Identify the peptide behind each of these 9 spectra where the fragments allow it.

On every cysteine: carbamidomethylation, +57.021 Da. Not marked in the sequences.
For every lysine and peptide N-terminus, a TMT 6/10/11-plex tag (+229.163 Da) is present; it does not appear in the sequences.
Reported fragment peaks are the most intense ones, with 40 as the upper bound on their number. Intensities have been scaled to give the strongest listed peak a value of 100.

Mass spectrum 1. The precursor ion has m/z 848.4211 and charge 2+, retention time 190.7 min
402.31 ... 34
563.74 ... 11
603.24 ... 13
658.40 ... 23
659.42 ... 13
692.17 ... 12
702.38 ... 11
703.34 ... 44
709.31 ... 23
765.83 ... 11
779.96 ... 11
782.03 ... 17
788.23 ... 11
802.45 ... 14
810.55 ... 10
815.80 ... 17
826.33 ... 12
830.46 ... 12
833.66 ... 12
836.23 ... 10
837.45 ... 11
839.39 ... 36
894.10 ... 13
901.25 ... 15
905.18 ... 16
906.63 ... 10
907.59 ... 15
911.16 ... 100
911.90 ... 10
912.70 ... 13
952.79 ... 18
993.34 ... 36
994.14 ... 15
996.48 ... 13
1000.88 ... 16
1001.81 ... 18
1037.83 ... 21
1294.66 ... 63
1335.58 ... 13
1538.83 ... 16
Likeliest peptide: MMLSWDVSN[Deamidated]GVAR
ID confidence: low, 45%
Other possibilities: none
Identified fragments: 402.31 -> y4 | 703.34 -> y7 | 1335.58 -> y12 | 692.17 -> b4 | 993.34 -> b6 | 1294.66 -> b9 | 839.39 -> p-H2O++

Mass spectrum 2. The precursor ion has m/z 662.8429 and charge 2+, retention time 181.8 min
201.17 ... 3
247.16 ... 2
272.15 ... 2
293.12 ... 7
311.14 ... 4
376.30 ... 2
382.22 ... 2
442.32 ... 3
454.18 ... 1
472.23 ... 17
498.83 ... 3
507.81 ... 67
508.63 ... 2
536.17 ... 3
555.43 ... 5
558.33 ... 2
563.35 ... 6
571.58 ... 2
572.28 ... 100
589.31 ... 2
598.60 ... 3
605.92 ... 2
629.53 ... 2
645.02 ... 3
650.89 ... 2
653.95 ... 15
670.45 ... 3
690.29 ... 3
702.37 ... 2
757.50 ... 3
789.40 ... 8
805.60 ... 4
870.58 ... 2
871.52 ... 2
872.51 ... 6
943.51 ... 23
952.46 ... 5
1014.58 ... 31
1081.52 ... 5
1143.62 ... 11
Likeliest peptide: IVLDSDAAEY
ID confidence: very high, 99%
Other possibilities: none
Identified fragments: 311.14 -> y2 | 382.22 -> y3 | 442.32 -> b2 | 555.43 -> b3 | 670.45 -> b4 | 757.50 -> b5 | 872.51 -> b6 | 943.51 -> b7 | 1014.58 -> b8 | 1143.62 -> b9 | 293.12 -> y2-H2O | 653.95 -> p-H2O++

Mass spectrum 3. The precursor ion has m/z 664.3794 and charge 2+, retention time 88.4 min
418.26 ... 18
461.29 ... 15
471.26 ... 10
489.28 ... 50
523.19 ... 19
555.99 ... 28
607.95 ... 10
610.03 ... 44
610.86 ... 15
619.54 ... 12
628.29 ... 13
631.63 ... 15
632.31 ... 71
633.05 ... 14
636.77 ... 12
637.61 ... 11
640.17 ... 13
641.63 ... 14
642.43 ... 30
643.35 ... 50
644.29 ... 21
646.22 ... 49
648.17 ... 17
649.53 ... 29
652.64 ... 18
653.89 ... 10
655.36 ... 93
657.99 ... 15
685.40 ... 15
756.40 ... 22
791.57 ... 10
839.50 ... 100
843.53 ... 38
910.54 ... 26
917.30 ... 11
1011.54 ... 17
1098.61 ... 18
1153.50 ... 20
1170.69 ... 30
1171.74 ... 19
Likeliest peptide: STAPVASPNVR
ID confidence: very high, 99%
Other possibilities: none
Identified fragments: 643.35 -> y6 | 839.50 -> y8 | 910.54 -> y9 | 1011.54 -> y10 | 418.26 -> b2 | 489.28 -> b3 | 685.40 -> b5 | 756.40 -> b6 | 843.53 -> b7 | 1153.50 -> b10 | 471.26 -> b3-H2O | 461.29 -> a3 | 655.36 -> p-H2O++ | 644.29 -> y6 isotope

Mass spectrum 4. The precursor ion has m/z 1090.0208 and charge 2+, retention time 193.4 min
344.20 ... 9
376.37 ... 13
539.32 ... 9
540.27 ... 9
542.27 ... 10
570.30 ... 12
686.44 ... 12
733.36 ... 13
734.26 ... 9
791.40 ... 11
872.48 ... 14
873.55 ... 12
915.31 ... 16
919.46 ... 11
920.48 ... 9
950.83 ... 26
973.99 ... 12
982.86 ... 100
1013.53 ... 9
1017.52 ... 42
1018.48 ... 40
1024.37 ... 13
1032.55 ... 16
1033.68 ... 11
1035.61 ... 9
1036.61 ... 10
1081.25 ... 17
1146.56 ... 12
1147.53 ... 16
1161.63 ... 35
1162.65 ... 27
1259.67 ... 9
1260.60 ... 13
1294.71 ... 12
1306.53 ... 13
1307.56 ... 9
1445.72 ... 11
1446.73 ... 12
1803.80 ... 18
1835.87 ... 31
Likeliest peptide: NPEYWLEPEEFNPER as its M+1 isotope
ID confidence: very high, 99%
Other possibilities: none
Identified fragments: 791.40 -> y6 | 920.48 -> y7 | 1017.52 -> y8 | 1146.56 -> y9 | 1259.67 -> y10 | 1445.72 -> y11 | 344.20 -> b1 | 570.30 -> b3 | 733.36 -> b4 | 919.46 -> b5 | 1032.55 -> b6 | 1161.63 -> b7 | 542.27 -> a3 | 1033.68 -> b6 isotope | 1162.65 -> b7 isotope

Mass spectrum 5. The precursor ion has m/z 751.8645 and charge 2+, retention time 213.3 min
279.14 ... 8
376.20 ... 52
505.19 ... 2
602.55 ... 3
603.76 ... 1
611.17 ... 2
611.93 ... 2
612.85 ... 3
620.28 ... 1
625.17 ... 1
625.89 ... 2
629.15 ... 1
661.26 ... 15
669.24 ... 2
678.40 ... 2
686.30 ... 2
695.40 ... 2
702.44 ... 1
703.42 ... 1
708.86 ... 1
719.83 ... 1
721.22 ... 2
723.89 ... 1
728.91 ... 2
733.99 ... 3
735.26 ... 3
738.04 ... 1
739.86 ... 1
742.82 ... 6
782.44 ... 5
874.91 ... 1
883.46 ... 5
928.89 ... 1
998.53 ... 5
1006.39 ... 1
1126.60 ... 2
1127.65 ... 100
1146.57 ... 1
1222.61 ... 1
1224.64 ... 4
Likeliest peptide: YFEITDEPPY
ID confidence: very high, 99%
Other possibilities: none
Identified fragments: 279.14 -> y2 | 376.20 -> y3 | 505.19 -> y4 | 721.22 -> y6 | 669.24 -> b3 | 782.44 -> b4 | 883.46 -> b5 | 998.53 -> b6 | 1127.65 -> b7 | 1224.64 -> b8 | 742.82 -> p-H2O++

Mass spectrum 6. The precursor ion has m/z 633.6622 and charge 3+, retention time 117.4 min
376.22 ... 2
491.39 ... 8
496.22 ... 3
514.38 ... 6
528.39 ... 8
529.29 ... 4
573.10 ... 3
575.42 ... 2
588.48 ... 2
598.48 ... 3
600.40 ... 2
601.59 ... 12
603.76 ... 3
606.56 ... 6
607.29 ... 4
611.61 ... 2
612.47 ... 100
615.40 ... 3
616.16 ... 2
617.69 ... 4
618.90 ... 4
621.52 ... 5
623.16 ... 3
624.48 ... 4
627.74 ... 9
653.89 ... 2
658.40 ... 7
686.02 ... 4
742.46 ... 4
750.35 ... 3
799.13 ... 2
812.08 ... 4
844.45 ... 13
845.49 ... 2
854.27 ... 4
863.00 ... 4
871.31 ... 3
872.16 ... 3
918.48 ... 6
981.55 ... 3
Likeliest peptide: NM[Oxidation]TTGPAHWELLQR
ID confidence: very high, 99%
Other possibilities: none
Identified fragments: 658.40 -> y5 | 844.45 -> y6 | 981.55 -> y7 | 603.76 -> y10++ | 750.35 -> b5 | 918.48 -> b7 | 528.39 -> b8++ | 686.02 -> b10++ | 742.46 -> b11++ | 863.00 -> b13++ | 612.47 -> b9-H2O++ | 491.39 -> y7++ or b2 | 627.74 -> p-H2O+++ | 845.49 -> y6 isotope

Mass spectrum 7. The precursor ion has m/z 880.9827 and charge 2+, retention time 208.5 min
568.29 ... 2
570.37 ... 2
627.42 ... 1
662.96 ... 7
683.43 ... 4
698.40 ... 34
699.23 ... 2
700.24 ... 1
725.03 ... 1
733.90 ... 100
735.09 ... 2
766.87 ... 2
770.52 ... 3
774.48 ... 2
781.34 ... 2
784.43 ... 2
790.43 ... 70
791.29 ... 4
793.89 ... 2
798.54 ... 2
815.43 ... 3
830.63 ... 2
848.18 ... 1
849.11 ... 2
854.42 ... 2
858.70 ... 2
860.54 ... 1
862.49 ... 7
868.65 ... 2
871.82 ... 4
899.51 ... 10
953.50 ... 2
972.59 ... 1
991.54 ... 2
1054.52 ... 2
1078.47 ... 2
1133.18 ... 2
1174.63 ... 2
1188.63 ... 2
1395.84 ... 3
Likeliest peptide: QVLLSEPQEAAALY
ID confidence: high, 90%
Other possibilities: none
Identified fragments: 862.49 -> y8 | 683.43 -> b4 | 770.52 -> b5 | 899.51 -> b6 | 1395.84 -> b11 | 1174.63 -> y11-NH3

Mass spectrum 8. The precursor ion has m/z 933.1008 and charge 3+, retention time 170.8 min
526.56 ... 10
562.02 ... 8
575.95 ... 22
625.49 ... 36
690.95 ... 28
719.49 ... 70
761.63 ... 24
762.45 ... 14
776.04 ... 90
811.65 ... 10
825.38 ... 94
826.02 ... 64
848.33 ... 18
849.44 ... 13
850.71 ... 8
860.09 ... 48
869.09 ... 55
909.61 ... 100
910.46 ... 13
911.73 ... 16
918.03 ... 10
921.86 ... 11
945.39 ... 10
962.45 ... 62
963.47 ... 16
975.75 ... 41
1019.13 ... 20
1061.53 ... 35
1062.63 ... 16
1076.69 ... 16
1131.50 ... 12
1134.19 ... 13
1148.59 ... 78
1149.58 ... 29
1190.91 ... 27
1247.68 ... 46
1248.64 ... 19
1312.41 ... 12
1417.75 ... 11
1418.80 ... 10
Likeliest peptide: YM[Oxidation]N[Deamidated]GHSDVVMGLVSVNSDDLNER
ID confidence: high, 90%
Other possibilities: none
Identified fragments: 848.33 -> y7 | 962.45 -> y8 | 1061.53 -> y9 | 1148.59 -> y10 | 1417.75 -> y13 | 526.56 -> b7++ | 575.95 -> b8++ | 625.49 -> b9++ | 690.95 -> b10++ | 719.49 -> b11++ | 776.04 -> b12++ | 825.38 -> b13++ | 869.09 -> b14++ | 975.75 -> b16++ | 1019.13 -> b17++ | 1076.69 -> b18++ | 1134.19 -> b19++ | 1190.91 -> b20++ | 1312.41 -> b22++ | 945.39 -> y8-NH3 | 1131.50 -> y10-NH3 | 860.09 -> b14-H2O++ | 909.61 -> b15-H2O++ | 1247.68 -> y11 or b21++ | 963.47 -> y8 isotope | 1062.63 -> y9 isotope | 1149.58 -> y10 isotope | 1418.80 -> y13 isotope

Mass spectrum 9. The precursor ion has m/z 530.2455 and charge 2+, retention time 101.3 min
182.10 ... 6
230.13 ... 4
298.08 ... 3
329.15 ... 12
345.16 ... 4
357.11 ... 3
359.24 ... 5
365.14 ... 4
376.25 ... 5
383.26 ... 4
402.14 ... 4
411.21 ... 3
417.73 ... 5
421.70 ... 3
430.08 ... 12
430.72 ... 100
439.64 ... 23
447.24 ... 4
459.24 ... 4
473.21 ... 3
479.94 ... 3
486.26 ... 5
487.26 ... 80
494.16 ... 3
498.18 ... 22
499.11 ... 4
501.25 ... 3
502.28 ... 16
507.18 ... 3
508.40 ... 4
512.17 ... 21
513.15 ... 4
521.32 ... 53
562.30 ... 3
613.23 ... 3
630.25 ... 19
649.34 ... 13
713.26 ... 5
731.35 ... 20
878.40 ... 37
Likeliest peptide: AEAETM[Oxidation]Y
ID confidence: very high, 99%
Other possibilities: none
Identified fragments: 182.10 -> y1 | 329.15 -> y2 | 430.08 -> y3 | 630.25 -> y5 | 501.25 -> b3 | 731.35 -> b5 | 878.40 -> b6 | 713.26 -> b5-H2O | 473.21 -> a3 | 521.32 -> p-H2O++

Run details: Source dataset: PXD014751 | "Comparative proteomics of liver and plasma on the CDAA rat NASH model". Sample: Rattus norvegicus. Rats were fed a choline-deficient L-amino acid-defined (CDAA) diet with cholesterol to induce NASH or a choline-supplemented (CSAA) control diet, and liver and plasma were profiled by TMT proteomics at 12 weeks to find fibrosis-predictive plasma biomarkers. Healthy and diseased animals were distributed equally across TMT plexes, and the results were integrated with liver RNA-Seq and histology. Recorded for this sample: strain: Han Wistar (RjHan:WI); time: 12 weeks on diet; diet: CDAA and CSAA animals mixed in one TMT plex. Enzymatic digestion was performed using trypsin. Instrument and fragmentation method: Orbitrap Fusion Lumos, CID. Fragment masses are of low resolution, good to about 0.5 m/z.